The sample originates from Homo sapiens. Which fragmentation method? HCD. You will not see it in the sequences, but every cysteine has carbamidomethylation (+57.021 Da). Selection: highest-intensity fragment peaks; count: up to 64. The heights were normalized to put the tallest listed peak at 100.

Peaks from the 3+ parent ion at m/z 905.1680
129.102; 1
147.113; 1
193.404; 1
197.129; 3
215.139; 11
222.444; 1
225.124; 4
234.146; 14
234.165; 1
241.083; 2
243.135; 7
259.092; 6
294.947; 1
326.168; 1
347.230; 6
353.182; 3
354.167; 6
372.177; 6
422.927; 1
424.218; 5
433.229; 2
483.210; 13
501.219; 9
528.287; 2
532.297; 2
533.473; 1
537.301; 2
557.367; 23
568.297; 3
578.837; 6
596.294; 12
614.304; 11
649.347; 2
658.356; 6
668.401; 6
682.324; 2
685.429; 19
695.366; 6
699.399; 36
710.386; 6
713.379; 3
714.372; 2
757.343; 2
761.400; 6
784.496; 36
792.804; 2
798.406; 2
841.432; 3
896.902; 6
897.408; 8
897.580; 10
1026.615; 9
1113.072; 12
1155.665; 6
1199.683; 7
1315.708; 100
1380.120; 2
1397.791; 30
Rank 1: [Acetyl]-ADIEDFKAKKKELEEIVQPIISK (prob. 0.90)
Calculated monoisotopic mass: 2712.4949 Da
Precursor error: -4.7 ppm
Intensity explained: 50%
Cleavages seen: 10 of 22
Protein match: Endoplasmic reticulum chaperone BiP (HSPA5, P11021)
Residues whose order the peaks leave open: A1-K11, E12-L13, P19-I20
Fragment ions:
129.102; 1 "y1-H2O+"
147.113; 1 "y1+"
193.404; 1 "none"
197.129; 3 "none"
215.139; 11 "int IE-CO"
222.444; 1 "none"
225.124; 4 "int IE-H2O"
234.146; 14 "y2+"
234.165; 1 "none"
241.083; 2 "int EE-H2O"
243.135; 7 "int IE"
259.092; 6 "int EE"
294.947; 1 "none"
326.168; 1 "none"
347.230; 6 "y3+"
353.182; 3 "none"
354.167; 6 "int ELE-H2O"
372.177; 6 "int ELE"
422.927; 1 "none"
424.218; 5 "none"
433.229; 2 "none"
483.210; 13 "none"
501.219; 9 "int ELEE"
528.287; 2 "none"
532.297; 2 "none"
533.473; 1 "none"
537.301; 2 "none"
557.367; 23 "y5+"
568.297; 3 "none"
578.837; 6 "none"
596.294; 12 "none"
614.304; 11 "none"
649.347; 2 "none"
658.356; 6 "none"
668.401; 6 "y6-NH3+"
682.324; 2 "none"
685.429; 19 "y6+"
695.366; 6 "none"
699.399; 36 "y12++"
710.386; 6 "none"
713.379; 3 "none"
714.372; 2 "none"
757.343; 2 "none"
761.400; 6 "none"
784.496; 36 "y7+"
792.804; 2 "none"
798.406; 2 "none"
841.432; 3 "none"
896.902; 6 "none"
897.408; 8 "none"
897.580; 10 "y8+"
1026.615; 9 "y9+"
1113.072; 12 "none"
1155.665; 6 "y10+"
1199.683; 7 "none"
1315.708; 100 "none"
1380.120; 2 "none"
1397.791; 30 "y12+"